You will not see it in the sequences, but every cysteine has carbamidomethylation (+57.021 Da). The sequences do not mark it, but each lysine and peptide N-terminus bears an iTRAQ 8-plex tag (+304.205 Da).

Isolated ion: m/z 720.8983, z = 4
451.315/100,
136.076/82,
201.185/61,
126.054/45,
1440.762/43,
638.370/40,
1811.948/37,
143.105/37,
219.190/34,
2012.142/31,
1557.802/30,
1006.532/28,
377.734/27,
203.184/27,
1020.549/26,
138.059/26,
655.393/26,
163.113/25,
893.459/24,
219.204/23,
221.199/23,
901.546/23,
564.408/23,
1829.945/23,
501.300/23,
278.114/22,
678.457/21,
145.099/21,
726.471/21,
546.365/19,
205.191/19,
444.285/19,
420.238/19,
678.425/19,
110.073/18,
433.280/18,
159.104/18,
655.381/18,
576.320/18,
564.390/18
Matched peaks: imm H = 110.073, imm Y = 136.076, internal YN = 278.114, b4++ = 377.734, y1 = 451.315, b2-NH3 = 501.300, y2 = 564.408, b3-NH3 = 638.370, b3 = 655.393, y3 = 678.457, b5 = 901.546, b15++ = 1020.549, b10-NH3 = 1557.802, b13-H2O = 1811.948, b13 = 1829.945
Proposed peptide: RGHVFEEMQRPGTPLYNIK
Probability correct: 90%
Other candidates: none close
Chemical formula: C115[13C]14H206N36[15N]2O34S | Calculated mass: 2879.5690 Da | Share of listed intensity explained: 44% | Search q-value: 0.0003 | Order taken from the database: R1-H3, E6-T13, P14-L15

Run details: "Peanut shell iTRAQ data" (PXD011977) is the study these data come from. The sample derives from Arachis hypogaea. Experimental condition: run type: fraction series; material: shell; extract: high-pH reversed-phase peptide fraction; itraq channels: mixed treatment conditions. The proteins had been digested by trypsin. What were the spectra measured on? TripleTOF 5600.